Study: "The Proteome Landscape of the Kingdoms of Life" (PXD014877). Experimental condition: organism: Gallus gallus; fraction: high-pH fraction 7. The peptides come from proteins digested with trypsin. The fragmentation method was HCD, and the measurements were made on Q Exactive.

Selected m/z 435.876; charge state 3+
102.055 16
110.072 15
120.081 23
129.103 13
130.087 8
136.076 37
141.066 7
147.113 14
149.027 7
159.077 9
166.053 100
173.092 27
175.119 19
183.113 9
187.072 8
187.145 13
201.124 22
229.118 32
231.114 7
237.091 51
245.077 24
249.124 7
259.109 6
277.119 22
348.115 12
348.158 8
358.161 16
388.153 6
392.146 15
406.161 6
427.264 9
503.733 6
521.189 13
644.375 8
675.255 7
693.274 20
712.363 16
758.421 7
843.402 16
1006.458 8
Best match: IGEYMEEHGIK
Assignment confidence: probable
Modified residues: none
Elemental formula: C57H88N14O19S
Explained intensity: 22%
Bond coverage: 4 of 10
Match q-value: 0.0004
Neutral mass: 1304.606 Da
Order taken from the database: I1-E3, E6-I10
Identified fragments: 102.055 immonium E, 110.072 immonium H, 129.103 y1-H2O, 130.087 y1-NH3, 136.076 immonium Y, 147.113 y1, 503.733 y8++, 712.363 y6, 843.402 y7, 1006.458 y8